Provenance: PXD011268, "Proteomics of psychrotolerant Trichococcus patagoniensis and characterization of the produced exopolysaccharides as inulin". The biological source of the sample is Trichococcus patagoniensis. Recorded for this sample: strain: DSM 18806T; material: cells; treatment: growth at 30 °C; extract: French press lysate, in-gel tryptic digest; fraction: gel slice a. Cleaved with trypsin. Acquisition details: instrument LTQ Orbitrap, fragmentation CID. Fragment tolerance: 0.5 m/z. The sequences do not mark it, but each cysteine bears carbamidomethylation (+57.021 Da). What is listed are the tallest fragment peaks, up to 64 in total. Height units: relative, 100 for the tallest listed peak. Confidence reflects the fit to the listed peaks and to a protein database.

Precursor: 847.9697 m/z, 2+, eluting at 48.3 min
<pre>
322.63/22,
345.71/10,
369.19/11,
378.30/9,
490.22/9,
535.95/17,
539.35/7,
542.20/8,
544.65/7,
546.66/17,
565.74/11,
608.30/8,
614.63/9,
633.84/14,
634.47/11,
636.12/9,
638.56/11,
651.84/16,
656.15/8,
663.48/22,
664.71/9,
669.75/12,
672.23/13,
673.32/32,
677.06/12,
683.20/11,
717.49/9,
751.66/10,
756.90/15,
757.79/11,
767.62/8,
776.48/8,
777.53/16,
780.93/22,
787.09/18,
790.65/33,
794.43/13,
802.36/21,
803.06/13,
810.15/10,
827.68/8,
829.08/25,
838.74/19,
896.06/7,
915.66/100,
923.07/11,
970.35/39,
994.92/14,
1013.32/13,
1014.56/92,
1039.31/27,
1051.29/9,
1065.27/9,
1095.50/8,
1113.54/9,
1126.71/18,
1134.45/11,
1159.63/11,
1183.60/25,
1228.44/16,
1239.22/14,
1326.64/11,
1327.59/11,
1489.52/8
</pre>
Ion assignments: 673.32: y5; 802.36: y6; 915.66: y7; 1014.56: y8; 1113.54: y9; 1095.50: y9-H2O; 1134.45: b10-NH3; 838.74: precursor-H2O++
Candidate: FGYVDVVIEQ[Deamidated]LKQR, probability 85% / FGYVDVVIEQLKQ[Deamidated]R, probability 15%
Localization is not certain.
Modifications: deamidation on Q10
Theoretical neutral mass: 1693.9039 Da
Precursor error: +12.3 ppm
Share of listed intensity explained: 28%
Cleavages seen: 5 of 13
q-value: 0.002
Protein match: Aldehyde-alcohol dehydrogenase (C8U37_1337, A0A2T5I843)
Position in protein: 500-513
Neutral mass: 1693.925 Da
Residues the ladder does not order: F1-D5, Q10-R14